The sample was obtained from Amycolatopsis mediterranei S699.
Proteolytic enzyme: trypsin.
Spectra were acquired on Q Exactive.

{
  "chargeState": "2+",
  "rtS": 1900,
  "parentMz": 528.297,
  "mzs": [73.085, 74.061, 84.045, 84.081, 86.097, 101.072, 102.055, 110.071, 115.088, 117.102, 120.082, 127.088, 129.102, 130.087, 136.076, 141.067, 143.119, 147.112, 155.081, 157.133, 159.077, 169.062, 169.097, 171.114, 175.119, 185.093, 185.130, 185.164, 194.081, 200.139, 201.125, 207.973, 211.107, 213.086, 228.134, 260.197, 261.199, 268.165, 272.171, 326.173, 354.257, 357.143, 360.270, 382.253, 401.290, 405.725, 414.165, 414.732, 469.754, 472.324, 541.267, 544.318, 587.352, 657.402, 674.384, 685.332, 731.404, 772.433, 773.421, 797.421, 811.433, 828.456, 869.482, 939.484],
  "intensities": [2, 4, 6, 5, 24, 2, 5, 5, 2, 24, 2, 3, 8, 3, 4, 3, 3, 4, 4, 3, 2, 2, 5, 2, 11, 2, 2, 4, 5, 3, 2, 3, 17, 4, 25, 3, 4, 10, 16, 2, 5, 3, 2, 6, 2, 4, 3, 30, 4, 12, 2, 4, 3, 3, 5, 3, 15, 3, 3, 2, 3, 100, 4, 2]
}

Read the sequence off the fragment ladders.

With m/z 528.297 and charge 2+, the precursor has a neutral mass of 1054.579 Da.

Start at 19.018 (water plus a proton) and follow the y series from the C-terminus:
y1 175.119: +156.101 = R
y3 401.290: +226.171 = possibly L/I + L/I
y4 472.324: +71.034 = A
y5 587.352: +115.028 = D
y6 674.384: +87.032 = S
y7 731.404: +57.020 = G
y8 828.456: +97.052 = P
MH+ minus the last y ion: 227.13 = a gap (could be A + R, or L/I + N, or Q + V, in either order)

Together the steps give <227.13>PGSDA<226.171>R, with each open stretch written as its mass.

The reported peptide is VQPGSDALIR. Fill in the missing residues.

VQ accounts for the 227.13 gap (calc. 227.127).
LI accounts for the 226.171 gap (calc. 226.168).
Peptide mass: 1054.577 Da (calculated).

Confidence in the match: very high, 99%
Ions assigned: {"Q-NH3 immonium": 84.045, "L/I immonium": 86.097, "Q immonium": 101.072, "int(PG-CO)": 127.088, "int(PG)": 155.081, "int(AL-CO)": 157.133, "y1": 175.119, "int(AL)": 185.130, "a2": 200.139, "b2-NH3": 211.107, "b2": 228.134, "int(PGSD)": 357.143, "y3": 401.290, "y8-H2O²⁺": 405.725, "y8²⁺": 414.732, "y9-H2O²⁺": 469.754, "y4": 472.324, "y5": 587.352, "y6": 674.384, "y7": 731.404, "y8-NH3": 811.433, "y8": 828.456, "y9-NH3": 939.484}
Another precursor seems to contribute: ANPDLALANR (2+, m/z 527.79): y5 544.318, y6 657.402, y7 772.433, y8 869.482